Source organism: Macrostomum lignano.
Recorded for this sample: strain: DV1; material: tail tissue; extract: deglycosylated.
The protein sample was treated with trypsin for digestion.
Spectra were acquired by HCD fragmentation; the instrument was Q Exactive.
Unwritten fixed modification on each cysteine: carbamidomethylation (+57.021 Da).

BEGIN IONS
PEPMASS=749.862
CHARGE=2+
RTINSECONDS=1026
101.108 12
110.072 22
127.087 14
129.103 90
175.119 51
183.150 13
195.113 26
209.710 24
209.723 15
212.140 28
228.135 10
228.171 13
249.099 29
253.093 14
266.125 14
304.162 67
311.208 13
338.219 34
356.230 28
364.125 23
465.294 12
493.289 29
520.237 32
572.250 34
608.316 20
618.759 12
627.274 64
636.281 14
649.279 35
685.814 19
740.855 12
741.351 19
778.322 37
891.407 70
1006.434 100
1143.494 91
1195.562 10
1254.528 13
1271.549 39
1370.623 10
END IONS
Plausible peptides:
1) KVQHDLEESEER | near certain
Elemental formula: C61H99N19O25 | Monoisotopic mass: 1497.7059 Da | Intensity explained: 76% | Cleavages seen: 10 of 11 | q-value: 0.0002 | Order not fixed by the main ion series: S9-E10
Ion assignments: 175.119 y_1; 304.162 y_2; 520.237 y_4; 649.279 y_5; 778.322 y_6; 891.407 y_7; 1006.434 y_8; 1143.494 y_9; 572.250 y_9^2+; 1271.549 y_10; 636.281 y_10^2+; 1370.623 y_11; 685.814 y_11^2+; 228.171 b_2; 356.230 b_3; 493.289 b_4; 608.316 b_5; 1195.562 b_10; 1254.528 y_10-NH3; 627.274 y_10-H2O^2+; 338.219 b_3-H2O; 101.108 a_1; 465.294 a_4; 740.855 precursor-H2O^2+; 741.351 precursor-NH3^2+; 228.135 internal VQ; 253.093 internal HD; 266.125 internal QH; 110.072 imm. H